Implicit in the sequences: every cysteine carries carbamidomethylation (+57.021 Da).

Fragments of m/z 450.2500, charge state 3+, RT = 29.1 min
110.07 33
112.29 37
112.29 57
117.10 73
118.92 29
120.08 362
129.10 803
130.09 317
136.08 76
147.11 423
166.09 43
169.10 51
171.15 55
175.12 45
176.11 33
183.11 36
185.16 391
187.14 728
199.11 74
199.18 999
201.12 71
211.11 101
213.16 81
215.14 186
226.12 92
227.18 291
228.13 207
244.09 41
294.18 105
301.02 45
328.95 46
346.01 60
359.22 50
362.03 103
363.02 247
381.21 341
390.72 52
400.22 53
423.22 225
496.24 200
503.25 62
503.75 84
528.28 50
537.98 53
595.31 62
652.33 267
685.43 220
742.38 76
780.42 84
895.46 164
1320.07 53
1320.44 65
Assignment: ILVQDKGVN(deam)SFK
Certainty: fairly confident
Theoretical neutral mass: 1347.7398 Da
From protein: Dihydropyrimidinase (DPYS, Q14117)
Precursor neutral mass: 1347.728 Da
Order not fixed by the main ion series: V3-Q4
Peak labels: y1 (147.11); y2 (294.18); y3 (381.21); y4 (496.24); y5 (595.31); y6 (652.33); y7 (780.42); y7^2 (390.72); y8 (895.46); b2 (227.18); y1-18 (129.10); y1-17 (130.09); y9-18^2 (503.25); y9-17^2 (503.75); a2 (199.18); int LV-28 (185.16); int LV (213.16); int VQ (228.13); int QD (244.09); int DKGV (400.22); imm. F (120.08)

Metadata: Origin (species): Homo sapiens. Digestion enzyme: trypsin. MS/MS fragmentation: HCD.